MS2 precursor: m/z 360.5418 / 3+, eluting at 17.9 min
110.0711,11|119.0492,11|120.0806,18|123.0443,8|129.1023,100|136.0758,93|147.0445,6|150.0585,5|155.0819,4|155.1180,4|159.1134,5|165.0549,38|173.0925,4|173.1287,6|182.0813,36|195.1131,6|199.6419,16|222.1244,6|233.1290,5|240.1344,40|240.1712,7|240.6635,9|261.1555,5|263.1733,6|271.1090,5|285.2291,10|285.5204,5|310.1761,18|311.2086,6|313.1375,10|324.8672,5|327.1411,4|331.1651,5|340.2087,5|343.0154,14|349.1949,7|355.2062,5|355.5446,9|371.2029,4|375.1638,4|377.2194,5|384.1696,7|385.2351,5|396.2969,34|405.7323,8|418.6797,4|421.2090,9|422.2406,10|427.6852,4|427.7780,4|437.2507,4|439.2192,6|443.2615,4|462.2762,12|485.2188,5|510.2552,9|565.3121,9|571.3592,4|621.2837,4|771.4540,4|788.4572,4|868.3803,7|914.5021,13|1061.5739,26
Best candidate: KKALEAEKY
Assignment confidence: near certain
Molecular formula: C49H82N12O15; Bonds covered: 5 of 8; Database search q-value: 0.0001; From protein: Pleckstrin homology domain-containing family A member 5 (PLEKHA5, Q9HAU0); Position in protein: 319-327; Species: Homo sapiens; Residues the ladder does not order: A3-E5
Explained peaks: y1 = 182.08 | y2 = 310.18 | y3 = 439.22 | y4 = 510.26 | b2^2 = 129.10 | y3-H2O = 421.21 | y5-H2O = 621.28 | b2-NH3 = 240.17 | b3-NH3 = 311.21 | imm Y = 136.08

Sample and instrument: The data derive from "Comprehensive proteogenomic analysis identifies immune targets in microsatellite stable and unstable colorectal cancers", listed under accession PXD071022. The sample material stems from Homo sapiens. The sample: material: primary tumor tissue (colon); clinical group: colorectal adenocarcinoma; extract: HLA class I peptides (W6/32 immunoprecipitation). Prep note: protease digestion skipped. Analysis was carried out on Orbitrap Ascend.